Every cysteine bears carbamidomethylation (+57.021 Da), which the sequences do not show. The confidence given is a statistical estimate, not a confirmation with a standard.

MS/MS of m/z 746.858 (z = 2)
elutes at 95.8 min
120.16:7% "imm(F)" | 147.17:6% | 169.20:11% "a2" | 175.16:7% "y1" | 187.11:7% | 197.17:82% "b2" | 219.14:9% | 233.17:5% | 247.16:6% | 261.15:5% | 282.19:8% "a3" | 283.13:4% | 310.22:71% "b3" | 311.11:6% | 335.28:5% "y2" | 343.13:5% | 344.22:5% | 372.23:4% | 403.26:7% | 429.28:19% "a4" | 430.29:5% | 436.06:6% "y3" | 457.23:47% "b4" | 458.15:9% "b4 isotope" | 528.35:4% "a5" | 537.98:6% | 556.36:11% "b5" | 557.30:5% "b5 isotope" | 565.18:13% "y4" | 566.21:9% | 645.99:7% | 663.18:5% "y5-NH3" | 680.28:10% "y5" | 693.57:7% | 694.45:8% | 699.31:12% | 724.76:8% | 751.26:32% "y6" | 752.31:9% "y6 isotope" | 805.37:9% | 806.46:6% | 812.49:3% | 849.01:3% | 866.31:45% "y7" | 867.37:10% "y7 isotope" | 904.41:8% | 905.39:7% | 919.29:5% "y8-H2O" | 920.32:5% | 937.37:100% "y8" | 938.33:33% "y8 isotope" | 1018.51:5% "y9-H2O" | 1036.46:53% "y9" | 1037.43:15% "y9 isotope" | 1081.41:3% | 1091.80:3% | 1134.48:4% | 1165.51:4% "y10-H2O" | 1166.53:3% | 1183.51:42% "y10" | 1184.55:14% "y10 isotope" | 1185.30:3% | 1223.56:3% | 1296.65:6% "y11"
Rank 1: (+26)-LGIFVADADETCR
Estimated probability: 90%
PTMs: an acetaldehyde adduct on the N-terminus | Theoretical neutral mass: 1491.7028 Da | Bonds covered: 11 of 12 | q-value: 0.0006 | Neutral mass: 1491.701 Da | Residues whose order the peaks leave open: L1-G2

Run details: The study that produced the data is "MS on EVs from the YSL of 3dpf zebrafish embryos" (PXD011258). The biological source of the sample is Danio rerio. Experimental condition: material: extracellular vesicles. The proteins underwent trypsin digestion. The fragmentation method was HCD, and the measurements were made on LTQ Orbitrap. The fragment scans are low resolution (about ±0.5 m/z).